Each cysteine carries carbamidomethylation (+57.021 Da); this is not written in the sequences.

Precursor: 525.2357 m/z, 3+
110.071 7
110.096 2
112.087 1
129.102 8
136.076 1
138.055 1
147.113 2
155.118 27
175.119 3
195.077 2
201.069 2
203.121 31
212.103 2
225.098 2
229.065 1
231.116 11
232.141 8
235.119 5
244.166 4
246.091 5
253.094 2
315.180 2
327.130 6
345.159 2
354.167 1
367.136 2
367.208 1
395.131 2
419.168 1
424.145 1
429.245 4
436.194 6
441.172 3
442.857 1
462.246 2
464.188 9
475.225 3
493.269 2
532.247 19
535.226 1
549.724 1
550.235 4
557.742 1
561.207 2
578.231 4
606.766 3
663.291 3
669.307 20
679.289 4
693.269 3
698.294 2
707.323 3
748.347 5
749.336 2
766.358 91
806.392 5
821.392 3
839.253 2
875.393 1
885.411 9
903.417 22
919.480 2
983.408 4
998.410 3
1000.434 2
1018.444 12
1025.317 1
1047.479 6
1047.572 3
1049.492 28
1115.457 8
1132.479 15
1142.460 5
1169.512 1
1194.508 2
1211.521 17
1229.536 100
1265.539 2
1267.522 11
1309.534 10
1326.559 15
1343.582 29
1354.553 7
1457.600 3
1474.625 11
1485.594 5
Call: VMNPNDHPHGGGEGR - high
Molecular formula: C63H96N24O22S; Monoisotopic mass: 1572.6852 Da; Precursor error: +0.1 ppm; Explained intensity: 72%; Backbone bonds with an ion: 12 of 14; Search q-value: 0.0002
Fragment ions:
1229.54 → y12
766.36 → y8
203.12 → a2
1343.58 → y13
903.42 → y9
669.31 → y7
532.25 → y6
1211.52 → y12-H2O
1326.56 → y13-NH3
1132.48 → y11
1018.44 → y10
1474.63 → y14
231.12 → b2
885.41 → y9-H2O
464.19 → int PNDH
232.14 → y2
1115.46 → y11-NH3
110.07 → immonium H
327.13 → int PND
246.09 → int MN
748.35 → y8-H2O
235.12 → int HP
550.24 → b10²⁺
475.23 → y5
175.12 → y1
1457.60 → y14-NH3
663.29 → y13-H2O²⁺
606.77 → y12-NH3²⁺
441.17 → int NPND
749.34 → y8-NH3
345.16 → b3
212.10 → int NP
1000.43 → y10-H2O
253.09 → int DH
225.10 → int DH-CO
367.14 → int NDH
112.09 → immonium R-NH3
557.74 → y11-H2O²⁺
535.23 → int PHGGGE

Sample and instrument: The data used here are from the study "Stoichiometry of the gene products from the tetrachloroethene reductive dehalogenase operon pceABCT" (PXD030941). The proteins were cleaved with trypsin. Note that the instrument was Orbitrap Exploris 480.